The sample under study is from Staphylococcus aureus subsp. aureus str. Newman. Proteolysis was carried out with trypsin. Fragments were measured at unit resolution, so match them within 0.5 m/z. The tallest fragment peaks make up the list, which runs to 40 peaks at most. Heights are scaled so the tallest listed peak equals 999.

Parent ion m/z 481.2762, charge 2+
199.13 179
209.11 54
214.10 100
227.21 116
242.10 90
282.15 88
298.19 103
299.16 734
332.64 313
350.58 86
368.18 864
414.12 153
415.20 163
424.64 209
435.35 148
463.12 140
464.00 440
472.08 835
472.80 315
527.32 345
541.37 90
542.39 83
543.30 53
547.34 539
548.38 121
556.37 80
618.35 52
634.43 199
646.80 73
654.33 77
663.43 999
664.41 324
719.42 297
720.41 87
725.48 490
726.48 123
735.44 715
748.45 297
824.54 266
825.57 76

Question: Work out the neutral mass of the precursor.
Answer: (m/z − 1.00728) × 2 = 960.538 Da.

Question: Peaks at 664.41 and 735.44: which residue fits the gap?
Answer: Gap: 71.03 | Match: alanine (A) | Residue mass: 71.04

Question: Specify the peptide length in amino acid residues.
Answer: 8 residues.

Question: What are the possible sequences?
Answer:
* LIAHLDNR(+10.01), very strong

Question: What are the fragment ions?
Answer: 299.16: y2 | 414.12: y3 | 527.32: y4 | 664.41: y5 | 735.44: y6 | 368.18: y6^2 | 227.21: b2 | 298.19: b3 | 435.35: b4 | 663.43: b6 | 282.15: y2-NH3 | 209.11: b2-H2O | 199.13: a2 | 472.08: prec-H2O^2

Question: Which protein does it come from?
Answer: Accessory gene regulator protein A (agrA, P0A0I7), residues 171 to 178 (other genes whose proteins hold it: 4).